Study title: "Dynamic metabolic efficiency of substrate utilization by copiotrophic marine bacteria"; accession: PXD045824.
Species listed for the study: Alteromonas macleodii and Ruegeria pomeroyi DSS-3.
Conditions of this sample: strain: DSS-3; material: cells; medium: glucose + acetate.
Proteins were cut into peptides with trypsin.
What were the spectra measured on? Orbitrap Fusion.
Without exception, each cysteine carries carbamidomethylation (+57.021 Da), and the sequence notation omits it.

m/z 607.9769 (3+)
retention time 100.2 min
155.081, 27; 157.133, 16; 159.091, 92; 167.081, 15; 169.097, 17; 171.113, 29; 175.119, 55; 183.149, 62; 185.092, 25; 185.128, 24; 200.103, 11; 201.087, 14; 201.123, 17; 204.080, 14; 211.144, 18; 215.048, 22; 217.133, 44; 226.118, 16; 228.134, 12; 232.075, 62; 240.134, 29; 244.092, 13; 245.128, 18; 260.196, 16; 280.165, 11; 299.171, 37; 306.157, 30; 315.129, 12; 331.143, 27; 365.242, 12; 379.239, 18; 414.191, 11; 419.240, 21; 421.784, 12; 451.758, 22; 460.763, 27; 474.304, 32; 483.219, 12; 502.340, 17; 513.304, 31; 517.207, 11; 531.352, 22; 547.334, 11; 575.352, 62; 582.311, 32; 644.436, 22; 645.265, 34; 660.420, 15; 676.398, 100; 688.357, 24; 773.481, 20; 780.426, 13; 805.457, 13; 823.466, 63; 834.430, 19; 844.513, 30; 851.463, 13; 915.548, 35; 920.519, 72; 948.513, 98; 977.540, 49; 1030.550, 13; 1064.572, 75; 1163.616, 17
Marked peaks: 175.119: y_1 | 474.304: y_4 | 575.352: y_5 | 676.398: y_6 | 823.466: y_7 | 920.519: y_8 | 460.763: y_8++ | 977.540: y_9 | 1064.572: y_10 | 232.075: b_2 | 331.143: b_3 | 517.207: b_5 | 645.265: b_7 | 805.457: y_7-H2O | 451.758: y_8-H2O++ | 204.080: a_2 | 244.092: int DAG | 315.129: int ADAG
Best match: ACVADAGISGPFTTSLVR
Confidence: 99%
Formula: C78H128N22O26S | Theoretical neutral mass: 1820.9091 Da | Intensity explained: 40% | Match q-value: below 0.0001 | Protein match: Lipoprotein (SPO0360a, V5UZ01) | Position in protein: 43-60 | Protein's organism: Ruegeria pomeroyi | Neutral mass: 1820.909 Da | Order not shown by the fragments: A1-C2, A4-D5, A6-G7, S15-V17
Probably co-isolated: GIQAAEISAILK (2+), giving 171.113: b_2 | 260.196: y_2 | 299.171: b_3 | 531.352: y_5 | 644.436: y_6 | 773.481: y_7 | 844.513: y_8 | 915.548: y_9